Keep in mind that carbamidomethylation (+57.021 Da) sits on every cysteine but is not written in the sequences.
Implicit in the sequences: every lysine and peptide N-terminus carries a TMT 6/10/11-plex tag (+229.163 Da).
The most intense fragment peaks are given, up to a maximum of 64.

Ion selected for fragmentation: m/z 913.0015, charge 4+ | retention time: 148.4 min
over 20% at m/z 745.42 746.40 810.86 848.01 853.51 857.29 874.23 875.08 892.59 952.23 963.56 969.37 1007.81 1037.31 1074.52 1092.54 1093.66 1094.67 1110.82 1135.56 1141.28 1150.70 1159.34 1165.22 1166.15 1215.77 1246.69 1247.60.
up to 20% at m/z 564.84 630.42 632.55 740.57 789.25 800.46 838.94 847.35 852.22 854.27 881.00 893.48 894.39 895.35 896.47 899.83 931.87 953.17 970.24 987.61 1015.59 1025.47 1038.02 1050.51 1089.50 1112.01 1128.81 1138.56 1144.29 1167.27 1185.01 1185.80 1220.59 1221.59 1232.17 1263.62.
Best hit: SLAEDFAEQPIKDAVITVPVFFNQAERR
Match confidence: 0.99
Other possibilities: n/a
Modified residues: only the fixed ones
Monoisotopic mass: 3647.9717 Da
Mass error: +1.4 ppm
Bonds covered: 12 of 27
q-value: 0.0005
Order not shown by the fragments: S1-E4, F6-A7, P10-D13, P19-R27
Assigned peaks:
y19(3+): 810.86
y15(2+): 874.23
y20(3+): 853.51
b27(3+): 1159.34
b5: 745.42
b13(2+): 952.23
b16(2+): 1093.66
b8: 1092.54
b15(2+): 1037.31
b5 13C: 746.40
b7: 963.56
y10-NH3: 1246.69
b8-H2O: 1074.52
y10-NH3 13C: 1247.60
y8-NH3 or y25(3+): 1050.51
y10: 1263.62
b9: 1220.59
b14(2+): 987.61
b9 13C: 1221.59
b4: 630.42
y10(2+): 632.55
b17(2+): 1144.29

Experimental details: The specimen is from Homo sapiens. Digested with trypsin. Spectra were recorded on Orbitrap Fusion Lumos using CID fragmentation. Expect fragment mass errors of up to 0.5 m/z.